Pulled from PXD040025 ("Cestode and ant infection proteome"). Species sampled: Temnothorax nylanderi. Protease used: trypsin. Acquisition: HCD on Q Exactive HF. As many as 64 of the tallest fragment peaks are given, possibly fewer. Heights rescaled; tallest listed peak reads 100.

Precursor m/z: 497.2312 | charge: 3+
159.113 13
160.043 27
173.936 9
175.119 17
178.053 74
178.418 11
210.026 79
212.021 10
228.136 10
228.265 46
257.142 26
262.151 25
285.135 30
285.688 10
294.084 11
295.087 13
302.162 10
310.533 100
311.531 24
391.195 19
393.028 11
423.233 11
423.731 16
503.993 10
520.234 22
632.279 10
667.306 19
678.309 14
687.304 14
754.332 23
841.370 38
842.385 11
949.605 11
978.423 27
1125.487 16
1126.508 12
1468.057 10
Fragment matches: 175.119 = y1+, 262.151 = y2+, 391.195 = y3+, 520.234 = y4+, 667.306 = y5+, 754.332 = y6+, 841.370 = y7+, 978.423 = y8+, 1125.487 = y9+, 228.136 = b2+, 687.304 = y11-NH3++
Call: VQHFHSSFEESR, secure, 99%
Precursor mass error: -1.9 ppm
Backbone bonds with an ion: 10 of 11
Observed mass: 1488.672 Da